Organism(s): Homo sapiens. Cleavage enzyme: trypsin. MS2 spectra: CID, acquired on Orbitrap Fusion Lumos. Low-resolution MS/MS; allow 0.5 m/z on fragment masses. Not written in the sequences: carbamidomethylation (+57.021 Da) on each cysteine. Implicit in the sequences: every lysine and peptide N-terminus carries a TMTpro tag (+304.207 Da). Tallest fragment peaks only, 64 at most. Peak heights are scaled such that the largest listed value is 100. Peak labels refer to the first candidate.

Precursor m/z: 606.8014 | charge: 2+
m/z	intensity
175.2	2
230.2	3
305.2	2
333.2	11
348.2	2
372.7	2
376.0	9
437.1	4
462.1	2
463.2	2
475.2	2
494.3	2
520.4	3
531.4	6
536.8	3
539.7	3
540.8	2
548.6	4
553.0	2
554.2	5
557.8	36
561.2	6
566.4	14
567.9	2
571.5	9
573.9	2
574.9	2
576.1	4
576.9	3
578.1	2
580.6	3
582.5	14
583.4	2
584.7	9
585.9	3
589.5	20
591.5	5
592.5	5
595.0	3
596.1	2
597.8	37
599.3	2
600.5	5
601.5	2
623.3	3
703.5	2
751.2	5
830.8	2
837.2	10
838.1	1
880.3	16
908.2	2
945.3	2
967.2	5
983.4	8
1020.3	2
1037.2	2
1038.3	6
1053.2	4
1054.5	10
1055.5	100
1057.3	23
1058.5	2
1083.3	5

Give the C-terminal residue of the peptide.
Arginine, i.e. R.

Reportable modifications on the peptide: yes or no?
No, none.

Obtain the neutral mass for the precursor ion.
In daltons, 1211.588, from (m/z − 1.00728) × 2.

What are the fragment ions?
{"y(3) +SAR": 333.2, "y(7)": 837.2, "b(1) +A": 376.0, "b(3) +SC": 623.3, "b(4) +Q": 751.2, "b(5) +E": 880.3, "b(6) +S": 967.2, "b(7) +A": 1038.3, "b(7)-H2O": 1020.3, "p-H2O^2": 597.8, "y(7) iso1": 838.1}

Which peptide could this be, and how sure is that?
ASCQESAR 0.98

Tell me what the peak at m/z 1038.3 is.
Ion b(7) is the peak at m/z 1038.3: the first 7 residues (ASCQESA), charge 1+.

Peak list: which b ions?
b1, b3, b4, b5, b6 and b7.

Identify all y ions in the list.
y3 and y7.